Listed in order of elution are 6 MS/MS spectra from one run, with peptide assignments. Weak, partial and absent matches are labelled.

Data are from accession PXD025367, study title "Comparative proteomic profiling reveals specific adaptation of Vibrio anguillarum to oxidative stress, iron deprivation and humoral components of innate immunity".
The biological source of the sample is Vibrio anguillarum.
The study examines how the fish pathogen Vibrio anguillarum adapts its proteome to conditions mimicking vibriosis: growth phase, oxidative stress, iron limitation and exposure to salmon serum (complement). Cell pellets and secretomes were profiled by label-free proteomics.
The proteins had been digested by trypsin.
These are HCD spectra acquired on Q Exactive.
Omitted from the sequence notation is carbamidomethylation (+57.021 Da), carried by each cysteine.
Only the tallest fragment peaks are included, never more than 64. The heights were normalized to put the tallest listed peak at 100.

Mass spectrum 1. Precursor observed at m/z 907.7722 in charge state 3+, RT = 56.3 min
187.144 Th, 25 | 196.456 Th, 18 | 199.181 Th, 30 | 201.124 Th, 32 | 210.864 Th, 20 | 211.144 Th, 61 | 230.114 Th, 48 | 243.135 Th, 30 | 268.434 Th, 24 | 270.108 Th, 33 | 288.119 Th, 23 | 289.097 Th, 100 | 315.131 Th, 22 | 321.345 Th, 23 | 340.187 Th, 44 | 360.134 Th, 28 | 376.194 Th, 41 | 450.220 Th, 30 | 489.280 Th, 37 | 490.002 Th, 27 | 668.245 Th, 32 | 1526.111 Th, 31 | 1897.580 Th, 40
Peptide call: CQAPLFDGAPIEGTEANFEALLNSR selected as M+1
Estimated probability: 50%
Lower-ranked matches: CQAPLFDGAPIEGTEAN(deam)FEALLNSR 10%
Fragment annotation, taking the likeliest candidate:
187.144 Th, 25 = ? | 196.456 Th, 18 = ? | 199.181 Th, 30 = ? | 201.124 Th, 32 = ? | 210.864 Th, 20 = ? | 211.144 Th, 61 = ? | 230.114 Th, 48 = ? | 243.135 Th, 30 = ? | 268.434 Th, 24 = ? | 270.108 Th, 33 = int(EGT-18) | 288.119 Th, 23 = int(EGT) | 289.097 Th, 100 = b2 | 315.131 Th, 22 = int(EAN) | 321.345 Th, 23 = ? | 340.187 Th, 44 = int(PIE) | 360.134 Th, 28 = b3 | 376.194 Th, 41 = y3 | 450.220 Th, 30 = ? | 489.280 Th, 37 = y4 | 490.002 Th, 27 = ? | 668.245 Th, 32 = ? | 1526.111 Th, 31 = ? | 1897.580 Th, 40 = ?

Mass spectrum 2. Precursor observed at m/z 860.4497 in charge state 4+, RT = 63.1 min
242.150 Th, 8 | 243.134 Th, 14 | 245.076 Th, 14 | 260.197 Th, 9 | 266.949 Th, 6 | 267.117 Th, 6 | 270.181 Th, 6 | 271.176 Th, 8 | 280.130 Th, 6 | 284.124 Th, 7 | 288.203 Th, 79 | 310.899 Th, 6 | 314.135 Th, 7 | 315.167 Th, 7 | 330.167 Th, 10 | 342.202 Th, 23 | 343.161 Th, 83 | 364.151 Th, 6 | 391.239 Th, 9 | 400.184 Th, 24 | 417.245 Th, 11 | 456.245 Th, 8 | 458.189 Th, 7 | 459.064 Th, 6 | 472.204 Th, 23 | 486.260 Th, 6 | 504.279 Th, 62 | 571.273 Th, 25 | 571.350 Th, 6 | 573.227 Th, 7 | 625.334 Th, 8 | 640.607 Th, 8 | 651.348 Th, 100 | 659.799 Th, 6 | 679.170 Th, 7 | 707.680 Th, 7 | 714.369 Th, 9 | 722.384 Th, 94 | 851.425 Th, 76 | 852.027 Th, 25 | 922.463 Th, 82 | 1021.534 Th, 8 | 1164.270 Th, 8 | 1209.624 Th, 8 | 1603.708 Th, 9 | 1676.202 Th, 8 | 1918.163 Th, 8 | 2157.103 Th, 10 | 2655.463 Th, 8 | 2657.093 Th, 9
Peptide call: LGVSEIDLLLIHRPDALMDADEVAEAFSELR selected as M+1
Estimated probability: 90%
Lower-ranked matches: none in contention
Bonds covered: 11 of 30
Fragment annotation:
242.150 Th, 8 = ? | 243.134 Th, 14 = int(EI) | 245.076 Th, 14 = int(DE) | 260.197 Th, 9 = ? | 266.949 Th, 6 = ? | 267.117 Th, 6 = ? | 270.181 Th, 6 = b3 | 271.176 Th, 8 = y2-17 | 280.130 Th, 6 = ? | 284.124 Th, 7 = int(PDA) | 288.203 Th, 79 = y2 | 310.899 Th, 6 = ? | 314.135 Th, 7 = ? | 315.167 Th, 7 = ? | 330.167 Th, 10 = int(SEI) | 342.202 Th, 23 = int(IDL) | 343.161 Th, 83 = ? | 364.151 Th, 6 = int(FSE) | 391.239 Th, 9 = ? | 400.184 Th, 24 = ? | 417.245 Th, 11 = y3 | 456.245 Th, 8 = ? | 458.189 Th, 7 = ? | 459.064 Th, 6 = ? | 472.204 Th, 23 = ? | 486.260 Th, 6 = b5 | 504.279 Th, 62 = y4 | 571.273 Th, 25 = ? | 571.350 Th, 6 = ? | 573.227 Th, 7 = ? | 625.334 Th, 8 = ? | 640.607 Th, 8 = ? | 651.348 Th, 100 = y5 | 659.799 Th, 6 = ? | 679.170 Th, 7 = ? | 707.680 Th, 7 = ? | 714.369 Th, 9 = b7 | 722.384 Th, 94 = y6 | 851.425 Th, 76 = y7 | 852.027 Th, 25 = ? | 922.463 Th, 82 = y8 | 1021.534 Th, 8 = y9 | 1164.270 Th, 8 = ? | 1209.624 Th, 8 = ? | 1603.708 Th, 9 = ? | 1676.202 Th, 8 = ? | 1918.163 Th, 8 = ? | 2157.103 Th, 10 = ? | 2655.463 Th, 8 = ? | 2657.093 Th, 9 = ?

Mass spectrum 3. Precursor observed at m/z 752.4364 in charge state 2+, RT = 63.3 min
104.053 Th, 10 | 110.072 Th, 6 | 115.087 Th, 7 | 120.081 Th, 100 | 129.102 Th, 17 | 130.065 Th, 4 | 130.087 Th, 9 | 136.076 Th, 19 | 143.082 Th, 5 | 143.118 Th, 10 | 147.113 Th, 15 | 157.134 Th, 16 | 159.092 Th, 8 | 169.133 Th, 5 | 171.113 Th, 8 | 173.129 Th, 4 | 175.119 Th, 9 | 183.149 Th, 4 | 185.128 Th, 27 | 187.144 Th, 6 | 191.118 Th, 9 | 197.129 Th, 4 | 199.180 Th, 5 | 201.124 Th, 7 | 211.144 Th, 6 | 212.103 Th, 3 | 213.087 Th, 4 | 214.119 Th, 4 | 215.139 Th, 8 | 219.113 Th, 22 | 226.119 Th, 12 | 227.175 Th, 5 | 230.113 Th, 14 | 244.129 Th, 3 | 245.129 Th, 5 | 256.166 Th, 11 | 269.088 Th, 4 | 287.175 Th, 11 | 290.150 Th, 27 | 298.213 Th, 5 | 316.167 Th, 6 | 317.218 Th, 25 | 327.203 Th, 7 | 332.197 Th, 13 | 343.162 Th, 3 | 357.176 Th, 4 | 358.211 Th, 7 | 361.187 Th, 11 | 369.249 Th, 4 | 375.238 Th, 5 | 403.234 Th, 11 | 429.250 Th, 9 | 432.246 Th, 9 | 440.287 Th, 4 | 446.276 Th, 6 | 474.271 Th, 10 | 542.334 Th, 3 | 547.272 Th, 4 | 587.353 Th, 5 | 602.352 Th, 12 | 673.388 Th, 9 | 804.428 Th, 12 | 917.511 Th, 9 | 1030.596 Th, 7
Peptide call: LAFAALLMAGLDGIK
Estimated probability: 99%
Lower-ranked matches: none in contention
Bonds covered: 11 of 14
Termini: one end was not made by the enzyme
Fragment annotation:
104.053 Th, 10 = M immonium | 110.072 Th, 6 = ? | 115.087 Th, 7 = int(AA-28) | 120.081 Th, 100 = F immonium | 129.102 Th, 17 = y1-18 | 130.065 Th, 4 = ? | 130.087 Th, 9 = y1-17 | 136.076 Th, 19 = ? | 143.082 Th, 5 = int(AA) | 143.118 Th, 10 = int(GL-28) | 147.113 Th, 15 = y1 | 157.134 Th, 16 = a2 | 159.092 Th, 8 = ? | 169.133 Th, 5 = ? | 171.113 Th, 8 = int(GL) | 173.129 Th, 4 = ? | 175.119 Th, 9 = ? | 183.149 Th, 4 = ? | 185.128 Th, 27 = b2 | 187.144 Th, 6 = ? | 191.118 Th, 9 = int(AF-28) | 197.129 Th, 4 = ? | 199.180 Th, 5 = int(LL-28) | 201.124 Th, 7 = ? | 211.144 Th, 6 = ? | 212.103 Th, 3 = ? | 213.087 Th, 4 = ? | 214.119 Th, 4 = ? | 215.139 Th, 8 = ? | 219.113 Th, 22 = int(AF) | 226.119 Th, 12 = ? | 227.175 Th, 5 = int(LL) | 230.113 Th, 14 = ? | 244.129 Th, 3 = ? | 245.129 Th, 5 = ? | 256.166 Th, 11 = int(AAL) | 269.088 Th, 4 = ? | 287.175 Th, 11 = ? | 290.150 Th, 27 = int(AFA) | 298.213 Th, 5 = int(ALL) | 316.167 Th, 6 = int(LMA) | 317.218 Th, 25 = y3 | 327.203 Th, 7 = ? | 332.197 Th, 13 = b3 | 343.162 Th, 3 = int(GLDG) | 357.176 Th, 4 = int(AGLD) | 358.211 Th, 7 = ? | 361.187 Th, 11 = int(AFAA) | 369.249 Th, 4 = int(AALL) | 375.238 Th, 5 = a4 | 403.234 Th, 11 = b4 | 429.250 Th, 9 = int(ALLM) | 432.246 Th, 9 = y4 | 440.287 Th, 4 = ? | 446.276 Th, 6 = a5 | 474.271 Th, 10 = b5 | 542.334 Th, 3 = ? | 547.272 Th, 4 = ? | 587.353 Th, 5 = b6 | 602.352 Th, 12 = y6 | 673.388 Th, 9 = y7 | 804.428 Th, 12 = y8 | 917.511 Th, 9 = y9 | 1030.596 Th, 7 = y10

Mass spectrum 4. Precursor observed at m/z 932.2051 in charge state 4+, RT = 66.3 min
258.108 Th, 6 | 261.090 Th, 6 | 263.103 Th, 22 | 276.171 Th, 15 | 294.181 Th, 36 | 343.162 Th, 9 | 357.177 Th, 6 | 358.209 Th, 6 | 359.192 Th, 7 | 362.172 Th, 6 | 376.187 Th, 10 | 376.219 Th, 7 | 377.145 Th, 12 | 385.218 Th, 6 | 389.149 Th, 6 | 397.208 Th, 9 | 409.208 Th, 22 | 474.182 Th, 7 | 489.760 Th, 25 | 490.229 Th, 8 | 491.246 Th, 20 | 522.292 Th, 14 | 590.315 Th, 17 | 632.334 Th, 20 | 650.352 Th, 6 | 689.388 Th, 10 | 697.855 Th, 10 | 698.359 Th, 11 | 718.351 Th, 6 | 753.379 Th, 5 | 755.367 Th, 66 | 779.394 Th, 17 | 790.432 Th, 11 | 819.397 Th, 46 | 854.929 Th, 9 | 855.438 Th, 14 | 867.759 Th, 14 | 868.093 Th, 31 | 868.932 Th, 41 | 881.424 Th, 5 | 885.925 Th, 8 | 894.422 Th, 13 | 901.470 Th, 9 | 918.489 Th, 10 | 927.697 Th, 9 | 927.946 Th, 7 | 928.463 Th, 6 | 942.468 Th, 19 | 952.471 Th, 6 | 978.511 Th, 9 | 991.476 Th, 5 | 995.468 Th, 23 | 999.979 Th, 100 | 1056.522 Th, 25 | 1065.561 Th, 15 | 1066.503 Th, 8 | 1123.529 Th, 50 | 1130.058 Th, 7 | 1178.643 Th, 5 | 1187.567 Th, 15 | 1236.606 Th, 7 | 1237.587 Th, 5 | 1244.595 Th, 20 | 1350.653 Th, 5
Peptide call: IDRPGARPDWVMDQVFDLFDNLGATDEQLDFK selected as M+2
Estimated probability: 99%
Lower-ranked matches: none in contention
Bonds covered: 22 of 31
Fragment annotation:
258.108 Th, 6 = int(EQ) | 261.090 Th, 6 = ? | 263.103 Th, 22 = int(FD) | 276.171 Th, 15 = y2-18 | 294.181 Th, 36 = y2 | 343.162 Th, 9 = int(DQV) | 357.177 Th, 6 = int(QLD) | 358.209 Th, 6 = ? | 359.192 Th, 7 = ? | 362.172 Th, 6 = int(VFD) | 376.187 Th, 10 = int(FDL) | 376.219 Th, 7 = ? | 377.145 Th, 12 = int(FDN) | 385.218 Th, 6 = b3 | 389.149 Th, 6 = ? | 397.208 Th, 9 = ? | 409.208 Th, 22 = y3 | 474.182 Th, 7 = int(TDEQ) | 489.760 Th, 25 = b9^2 | 490.229 Th, 8 = int(DQVF) | 491.246 Th, 20 = ? | 522.292 Th, 14 = y4 | 590.315 Th, 17 = ? | 632.334 Th, 20 = b11^2 | 650.352 Th, 6 = y5 | 689.388 Th, 10 = ? | 697.855 Th, 10 = b12^2 | 698.359 Th, 11 = b12^2+i | 718.351 Th, 6 = ? | 753.379 Th, 5 = ? | 755.367 Th, 66 = b13^2 | 779.394 Th, 17 = y6 | 790.432 Th, 11 = ? | 819.397 Th, 46 = b14^2 | 854.929 Th, 9 = ? | 855.438 Th, 14 = ? | 867.759 Th, 14 = b22^3 | 868.093 Th, 31 = b22^3+i | 868.932 Th, 41 = b15^2 | 881.424 Th, 5 = ? | 885.925 Th, 8 = ? | 894.422 Th, 13 = y7 | 901.470 Th, 9 = ? | 918.489 Th, 10 = ? | 927.697 Th, 9 = ? | 927.946 Th, 7 = ? | 928.463 Th, 6 = ? | 942.468 Th, 19 = b16^2 | 952.471 Th, 6 = ? | 978.511 Th, 9 = b9 | 991.476 Th, 5 = ? | 995.468 Th, 23 = y8 | 999.979 Th, 100 = b17^2 | 1056.522 Th, 25 = b18^2 | 1065.561 Th, 15 = ? | 1066.503 Th, 8 = y9 | 1123.529 Th, 50 = y10 | 1130.058 Th, 7 = b19^2 | 1178.643 Th, 5 = ? | 1187.567 Th, 15 = b20^2 | 1236.606 Th, 7 = y11 | 1237.587 Th, 5 = ? | 1244.595 Th, 20 = b21^2 | 1350.653 Th, 5 = y12

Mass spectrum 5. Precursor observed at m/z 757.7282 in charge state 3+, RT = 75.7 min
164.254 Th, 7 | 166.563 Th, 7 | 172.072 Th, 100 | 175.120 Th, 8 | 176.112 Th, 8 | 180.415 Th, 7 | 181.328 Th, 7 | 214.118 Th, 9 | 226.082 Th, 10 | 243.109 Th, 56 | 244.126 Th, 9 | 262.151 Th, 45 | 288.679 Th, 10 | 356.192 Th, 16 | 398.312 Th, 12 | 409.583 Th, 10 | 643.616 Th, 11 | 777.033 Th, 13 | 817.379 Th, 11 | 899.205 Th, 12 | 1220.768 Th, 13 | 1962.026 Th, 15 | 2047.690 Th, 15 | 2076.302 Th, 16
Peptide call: (carb)-QAIVAEVNEAASGALSAVVADSR
Estimated probability: 40%
Lower-ranked matches: none in contention
Fragment annotation:
164.254 Th, 7 = ? | 166.563 Th, 7 = ? | 172.072 Th, 100 = b1 | 175.120 Th, 8 = y1 | 176.112 Th, 8 = ? | 180.415 Th, 7 = ? | 181.328 Th, 7 = ? | 214.118 Th, 9 = int(VN) | 226.082 Th, 10 = b2-17 | 243.109 Th, 56 = b2 | 244.126 Th, 9 = ? | 262.151 Th, 45 = y2 | 288.679 Th, 10 = ? | 356.192 Th, 16 = b3 | 398.312 Th, 12 = ? | 409.583 Th, 10 = ? | 643.616 Th, 11 = ? | 777.033 Th, 13 = ? | 817.379 Th, 11 = ? | 899.205 Th, 12 = ? | 1220.768 Th, 13 = ? | 1962.026 Th, 15 = ? | 2047.690 Th, 15 = ? | 2076.302 Th, 16 = ?

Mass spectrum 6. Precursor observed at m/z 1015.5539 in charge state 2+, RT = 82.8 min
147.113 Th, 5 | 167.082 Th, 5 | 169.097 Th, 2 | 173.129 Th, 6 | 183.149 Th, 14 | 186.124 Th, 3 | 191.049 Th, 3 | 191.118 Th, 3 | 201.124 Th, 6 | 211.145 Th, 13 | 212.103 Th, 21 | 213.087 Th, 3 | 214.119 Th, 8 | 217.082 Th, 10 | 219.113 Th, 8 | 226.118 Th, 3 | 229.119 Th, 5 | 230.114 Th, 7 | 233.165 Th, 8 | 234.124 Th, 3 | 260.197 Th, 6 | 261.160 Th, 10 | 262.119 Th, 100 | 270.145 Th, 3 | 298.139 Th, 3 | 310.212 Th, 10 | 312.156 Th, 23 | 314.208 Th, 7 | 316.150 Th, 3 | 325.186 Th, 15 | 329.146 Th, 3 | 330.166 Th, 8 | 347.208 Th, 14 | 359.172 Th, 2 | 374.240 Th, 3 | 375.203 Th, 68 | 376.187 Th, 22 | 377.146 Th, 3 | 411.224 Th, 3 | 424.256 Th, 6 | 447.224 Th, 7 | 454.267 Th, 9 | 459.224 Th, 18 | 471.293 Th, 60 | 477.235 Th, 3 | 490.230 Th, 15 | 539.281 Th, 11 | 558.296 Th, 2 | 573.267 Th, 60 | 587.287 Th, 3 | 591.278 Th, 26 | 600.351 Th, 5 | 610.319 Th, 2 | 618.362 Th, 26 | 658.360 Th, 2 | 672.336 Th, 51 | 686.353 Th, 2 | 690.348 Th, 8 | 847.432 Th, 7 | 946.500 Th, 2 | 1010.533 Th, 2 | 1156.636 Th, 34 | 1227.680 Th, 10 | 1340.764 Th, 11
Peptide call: (carb)-AFLDTVLAPIVNDFPNLK
Estimated probability: 90%
Lower-ranked matches: none in contention
Bonds covered: 14 of 17
Fragment annotation:
147.113 Th, 5 = y1 | 167.082 Th, 5 = ? | 169.097 Th, 2 = int(AP) | 173.129 Th, 6 = int(TV-28) | 183.149 Th, 14 = int(PI-28) | 186.124 Th, 3 = int(VN-28) | 191.049 Th, 3 = ? | 191.118 Th, 3 = ? | 201.124 Th, 6 = int(TV) | 211.145 Th, 13 = int(PI) | 212.103 Th, 21 = int(PN) | 213.087 Th, 3 = ? | 214.119 Th, 8 = int(VN) | 217.082 Th, 10 = int(DT) | 219.113 Th, 8 = ? | 226.118 Th, 3 = ? | 229.119 Th, 5 = int(LD) | 230.114 Th, 7 = ? | 233.165 Th, 8 = int(FL-28) | 234.124 Th, 3 = a2 | 260.197 Th, 6 = y2 | 261.160 Th, 10 = int(FL) | 262.119 Th, 100 = b2 | 270.145 Th, 3 = ? | 298.139 Th, 3 = int(DTV-18) | 310.212 Th, 10 = int(PIV) | 312.156 Th, 23 = int(LDT-18) | 314.208 Th, 7 = int(TVL) | 316.150 Th, 3 = int(DTV) | 325.186 Th, 15 = int(PNL) | 329.146 Th, 3 = int(VND) | 330.166 Th, 8 = int(LDT) | 347.208 Th, 14 = a3 | 359.172 Th, 2 = int(FPN) | 374.240 Th, 3 = y3 | 375.203 Th, 68 = b3 | 376.187 Th, 22 = int(FLD) | 377.146 Th, 3 = int(NDF) | 411.224 Th, 3 = ? | 424.256 Th, 6 = int(PIVN) | 447.224 Th, 7 = ? | 454.267 Th, 9 = y4-17 | 459.224 Th, 18 = ? | 471.293 Th, 60 = y4 | 477.235 Th, 3 = int(FLDT) | 490.230 Th, 15 = b4 | 539.281 Th, 11 = int(PIVND) | 558.296 Th, 2 = ? | 573.267 Th, 60 = b5-18 | 587.287 Th, 3 = ? | 591.278 Th, 26 = b5 | 600.351 Th, 5 = ? | 610.319 Th, 2 = ? | 618.362 Th, 26 = y5 | 658.360 Th, 2 = ? | 672.336 Th, 51 = b6-18 | 686.353 Th, 2 = int(PIVNDF) | 690.348 Th, 8 = b6 | 847.432 Th, 7 = y7 | 946.500 Th, 2 = y8 | 1010.533 Th, 2 = ? | 1156.636 Th, 34 = y10 | 1227.680 Th, 10 = y11 | 1340.764 Th, 11 = y12